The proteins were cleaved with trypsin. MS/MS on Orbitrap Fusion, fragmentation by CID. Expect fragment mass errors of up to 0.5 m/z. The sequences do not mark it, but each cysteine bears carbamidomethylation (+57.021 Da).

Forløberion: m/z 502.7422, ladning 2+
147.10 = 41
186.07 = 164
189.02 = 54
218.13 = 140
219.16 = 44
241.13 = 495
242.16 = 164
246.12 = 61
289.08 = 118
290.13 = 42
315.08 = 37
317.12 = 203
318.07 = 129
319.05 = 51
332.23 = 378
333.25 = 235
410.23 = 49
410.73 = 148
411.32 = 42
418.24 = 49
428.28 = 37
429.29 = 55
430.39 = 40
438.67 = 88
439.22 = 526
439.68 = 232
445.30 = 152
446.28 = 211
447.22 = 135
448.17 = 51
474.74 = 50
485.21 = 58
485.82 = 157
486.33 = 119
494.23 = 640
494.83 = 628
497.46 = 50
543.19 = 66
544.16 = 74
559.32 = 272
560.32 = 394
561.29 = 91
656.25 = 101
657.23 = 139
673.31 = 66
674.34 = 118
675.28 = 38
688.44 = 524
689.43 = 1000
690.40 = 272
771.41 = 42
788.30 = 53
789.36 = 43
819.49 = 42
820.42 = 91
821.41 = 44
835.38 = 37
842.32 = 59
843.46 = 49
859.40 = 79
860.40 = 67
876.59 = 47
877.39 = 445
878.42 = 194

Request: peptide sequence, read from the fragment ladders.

The neutral mass is 1003.470 Da for the 2+ precursor at m/z 502.7422.

From the C-terminus, the y series, with water plus one proton (19.018) as its origin:
y1 147.10: +128.08 = K/Q
y2 218.13: +71.03 = A
y3 332.23: +114.10 = N
y4 445.30: +113.07 = L/I
y5 559.32: +114.02 = N
y6 688.44: +129.12 = E
y7 819.49: +131.05 = M
y8 876.59: +57.10 = G
Mass difference, last y ion to MH+: 127.89 = a gap (could be K/Q, or A + G, in either order)

b series (read from the N-terminus; start 1.007, a proton):
b ion 186.07: +185.06 = a gap (could be A + N, or G + K/Q, in either order)
b ion 317.12: +131.05 = M
b ion 446.28: +129.16 = E
b ion 560.32: +114.04 = N
b ion 673.31: +112.99 = L/I
Subtract the last b ion from the whole peptide (MH+, less water): 313.16 = an unassigned stretch

Reading, N- to C-terminus: (127.89 Da)GMENLNA(K/Q) (unresolved stretches are given as masses). I and L are not distinguished.

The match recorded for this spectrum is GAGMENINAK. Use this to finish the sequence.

- GA: calculated 128.059, observed 127.89
The peptide's calculated mass is 1003.476 Da.

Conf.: 99%
Matched peaks: 147.10 = y1 | 218.13 = y2 | 332.23 = y3 | 445.30 = y4 | 559.32 = y5 | 688.44 = y6 | 819.49 = y7 | 410.23 = y7^2 | 876.59 = y8 | 438.67 = y8^2 | 186.07 = b3 | 317.12 = b4 | 446.28 = b5 | 560.32 = b6 | 673.31 = b7 | 859.40 = y8-NH3 | 543.19 = b6-NH3 | 656.25 = b7-NH3 | 289.08 = a4 | 494.23 = precursor-H2O^2 | 561.29 = b6 13C